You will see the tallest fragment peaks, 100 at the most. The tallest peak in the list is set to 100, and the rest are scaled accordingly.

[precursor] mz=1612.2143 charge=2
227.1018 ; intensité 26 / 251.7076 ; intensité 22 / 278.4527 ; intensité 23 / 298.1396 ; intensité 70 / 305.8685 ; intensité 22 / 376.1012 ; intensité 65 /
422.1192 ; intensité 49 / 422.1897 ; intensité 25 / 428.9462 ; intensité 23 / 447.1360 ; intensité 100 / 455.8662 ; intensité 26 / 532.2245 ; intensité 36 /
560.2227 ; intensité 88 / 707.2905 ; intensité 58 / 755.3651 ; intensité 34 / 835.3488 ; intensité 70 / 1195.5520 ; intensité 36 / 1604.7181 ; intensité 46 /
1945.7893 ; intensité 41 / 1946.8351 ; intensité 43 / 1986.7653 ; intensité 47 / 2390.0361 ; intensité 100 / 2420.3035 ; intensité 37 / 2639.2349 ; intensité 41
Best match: C[Methylthio]PEALFQPSFLGMESC[Methylthio]GIHETVYNSIMK
Chance of being right: 60%
Not ruled out: none close
Measured neutral mass: 3222.414 Da
Annotated peaks:
m/z 447.1360: b4
m/z 560.2227: b5
m/z 835.3488: b7
m/z 298.1396: internal-PEA
m/z 376.1012: b3
m/z 707.2905: b6
m/z 532.2245: a5
m/z 755.3651: y6

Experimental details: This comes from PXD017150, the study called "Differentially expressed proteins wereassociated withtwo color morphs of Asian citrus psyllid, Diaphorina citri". The specimen is from Diaphorina citri. Enzyme: trypsin. Source instrument: Q Exactive.